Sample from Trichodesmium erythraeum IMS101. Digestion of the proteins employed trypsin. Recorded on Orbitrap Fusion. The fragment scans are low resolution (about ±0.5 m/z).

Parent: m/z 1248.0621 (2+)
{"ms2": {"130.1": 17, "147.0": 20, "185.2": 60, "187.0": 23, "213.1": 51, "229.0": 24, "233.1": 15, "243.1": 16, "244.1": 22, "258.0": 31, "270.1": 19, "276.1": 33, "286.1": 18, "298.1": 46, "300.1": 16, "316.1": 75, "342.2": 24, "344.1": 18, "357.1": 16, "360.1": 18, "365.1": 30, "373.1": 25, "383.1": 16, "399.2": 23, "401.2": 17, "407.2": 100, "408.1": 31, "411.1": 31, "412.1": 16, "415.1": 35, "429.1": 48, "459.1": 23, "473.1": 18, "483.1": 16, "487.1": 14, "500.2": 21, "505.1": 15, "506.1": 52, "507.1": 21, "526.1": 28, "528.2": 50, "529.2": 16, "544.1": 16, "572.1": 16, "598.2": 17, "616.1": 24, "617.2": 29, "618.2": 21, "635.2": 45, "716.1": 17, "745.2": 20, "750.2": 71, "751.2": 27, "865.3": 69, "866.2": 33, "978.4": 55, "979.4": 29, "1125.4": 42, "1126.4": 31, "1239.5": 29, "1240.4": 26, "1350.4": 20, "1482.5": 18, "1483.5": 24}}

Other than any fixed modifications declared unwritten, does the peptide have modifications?
None.

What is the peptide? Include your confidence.
LVEGEIDQEDQNFLDDEVMEK
ID confidence: 99%
Other candidates: nothing close

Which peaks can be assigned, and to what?
y1 at 147.0, y2 at 276.1, y3 at 407.2, y4 at 506.1, y5 at 635.2, y6 at 750.2, y7 at 865.3, y8 at 978.4, y9 at 1125.4, y12 at 1482.5, b2 at 213.1, b3 at 342.2, b4 at 399.2, b5 at 528.2, y2-18 at 258.0, y5-18 at 617.2, y11-17 at 1350.4, a2 at 185.2, a5 at 500.2, y3 13C at 408.1, y4 13C at 507.1, b5 13C at 529.2, y6 13C at 751.2, y7 13C at 866.2, y8 13C at 979.4, y9 13C at 1126.4

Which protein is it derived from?
FdxH (fdxH, Q9KJL1), residues 58 to 78.